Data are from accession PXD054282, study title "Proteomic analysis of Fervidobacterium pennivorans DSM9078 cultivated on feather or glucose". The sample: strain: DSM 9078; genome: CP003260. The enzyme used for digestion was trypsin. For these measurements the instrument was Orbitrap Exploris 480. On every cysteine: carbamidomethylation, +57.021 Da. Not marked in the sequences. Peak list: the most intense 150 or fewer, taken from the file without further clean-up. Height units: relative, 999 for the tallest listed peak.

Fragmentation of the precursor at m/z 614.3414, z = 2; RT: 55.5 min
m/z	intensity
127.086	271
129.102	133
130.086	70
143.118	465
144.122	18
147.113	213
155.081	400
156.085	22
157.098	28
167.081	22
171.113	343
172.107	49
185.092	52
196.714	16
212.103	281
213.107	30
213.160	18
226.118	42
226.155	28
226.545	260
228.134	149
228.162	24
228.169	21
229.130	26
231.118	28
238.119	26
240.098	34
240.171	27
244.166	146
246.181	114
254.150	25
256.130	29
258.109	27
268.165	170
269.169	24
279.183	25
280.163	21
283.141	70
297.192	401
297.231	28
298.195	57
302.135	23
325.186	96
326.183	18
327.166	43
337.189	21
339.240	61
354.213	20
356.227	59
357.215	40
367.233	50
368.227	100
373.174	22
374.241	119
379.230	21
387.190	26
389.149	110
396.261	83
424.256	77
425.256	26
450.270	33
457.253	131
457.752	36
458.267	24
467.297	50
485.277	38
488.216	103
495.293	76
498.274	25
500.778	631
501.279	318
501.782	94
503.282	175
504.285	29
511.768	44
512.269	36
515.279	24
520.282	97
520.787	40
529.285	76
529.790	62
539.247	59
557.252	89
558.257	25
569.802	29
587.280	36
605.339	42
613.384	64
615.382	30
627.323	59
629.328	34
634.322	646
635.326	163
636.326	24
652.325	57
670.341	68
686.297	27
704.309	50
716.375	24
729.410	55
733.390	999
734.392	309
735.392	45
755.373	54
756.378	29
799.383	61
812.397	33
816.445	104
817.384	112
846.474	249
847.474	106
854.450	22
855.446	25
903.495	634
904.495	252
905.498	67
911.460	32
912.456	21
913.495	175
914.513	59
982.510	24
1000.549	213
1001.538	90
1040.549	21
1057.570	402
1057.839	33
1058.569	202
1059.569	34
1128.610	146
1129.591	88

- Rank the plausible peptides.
  VAGPGLVMEQVK (near certain, 99%)

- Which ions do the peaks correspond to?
  127.086 = int. GP-CO; 129.102 = y1-H2O; 130.086 = y1-NH3; 143.118 = a2; 144.122 = a2 isotope; 147.113 = y1; 155.081 = int. GP; 156.085 = int. GP isotope; 171.113 = b2; 212.103 = int. GPG; 213.107 = int. GPG isotope; 213.160 = int. LV; 226.118 = int. AGP; 228.134 = b3; 228.169 = y2-H2O; 231.118 = int. VM; 240.098 = int. EQ-H2O; 246.181 = y2; 258.109 = int. EQ; 268.165 = int. PGL; 269.169 = int. PGL isotope; 283.141 = int. AGPG; 297.192 = a4; 298.195 = a4 isotope; 325.186 = b4; 356.227 = y3-H2O; 357.215 = y3-NH3; 367.233 = int. PGLV; 374.241 = y3; 389.149 = int. MEQ; 467.297 = a6; 488.216 = int. VMEQ; 495.293 = b6; 498.274 = int. PGLVM; 500.778 = y9 2+; 501.279 = y9 2+ isotope; 501.782 = y9 2+ 2nd isotope; 503.282 = y4; 504.285 = y4 isotope; 520.282 = y10-H2O 2+; 520.787 = y10-H2O 2+ isotope; 529.285 = y10 2+; 529.790 = y10 2+ isotope; 605.339 = parent-H2O 2+; 634.322 = y5; 635.326 = y5 isotope; 636.326 = y5 2nd isotope; 733.390 = y6; 734.392 = y6 isotope; 735.392 = y6 2nd isotope; 846.474 = y7; 847.474 = y7 isotope; 854.450 = b9; 903.495 = y8; 904.495 = y8 isotope; 905.498 = y8 2nd isotope; 982.510 = b10; 1000.549 = y9; 1040.549 = y10-NH3; 1057.570 = y10; 1058.569 = y10 isotope; 1059.569 = y10 2nd isotope; 1128.610 = y11

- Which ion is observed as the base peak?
  m/z 733.390 = y6; the last 6 residues (VMEQVK), charge 1+.

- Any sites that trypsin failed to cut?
  None present.